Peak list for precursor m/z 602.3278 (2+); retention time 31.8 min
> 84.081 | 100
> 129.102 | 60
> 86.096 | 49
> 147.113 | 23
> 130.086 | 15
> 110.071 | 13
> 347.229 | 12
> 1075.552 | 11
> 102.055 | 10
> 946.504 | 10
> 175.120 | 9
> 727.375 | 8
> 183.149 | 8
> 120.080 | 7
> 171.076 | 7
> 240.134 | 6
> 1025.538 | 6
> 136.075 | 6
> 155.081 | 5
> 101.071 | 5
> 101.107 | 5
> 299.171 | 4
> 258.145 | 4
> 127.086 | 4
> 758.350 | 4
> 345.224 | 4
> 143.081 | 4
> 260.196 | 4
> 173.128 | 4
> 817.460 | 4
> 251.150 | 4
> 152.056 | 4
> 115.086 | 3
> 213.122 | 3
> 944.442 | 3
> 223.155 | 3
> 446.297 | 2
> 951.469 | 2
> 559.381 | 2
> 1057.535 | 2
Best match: KEEEELVSLK, 99%
Mods: none
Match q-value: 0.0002
Organism: Homo sapiens
Precursor neutral mass: 1202.641 Da
Order not shown by the fragments: none
Peaks accounted for: [(84.081, "immonium K-NH3"), (86.096, "immonium L/I"), (101.107, "a(1)"), (102.055, "immonium E"), (129.102, "y(1)-H2O"), (130.086, "y(1)-NH3"), (147.113, "y(1)"), (240.134, "b(2)-H2O"), (258.145, "b(2)"), (260.196, "y(2)"), (347.229, "y(3)"), (446.297, "y(4)"), (559.381, "y(5)"), (758.350, "b(6)"), (817.460, "y(7)"), (946.504, "y(8)"), (1057.535, "b(9)"), (1075.552, "y(9)")]

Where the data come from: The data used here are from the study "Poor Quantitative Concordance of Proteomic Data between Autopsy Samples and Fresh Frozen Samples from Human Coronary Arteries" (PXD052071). Organism: Homo sapiens. Sample details: material: left anterior descending coronary artery, proximal segment. Cleaved with trypsin. Measured on Q Exactive HF (HCD).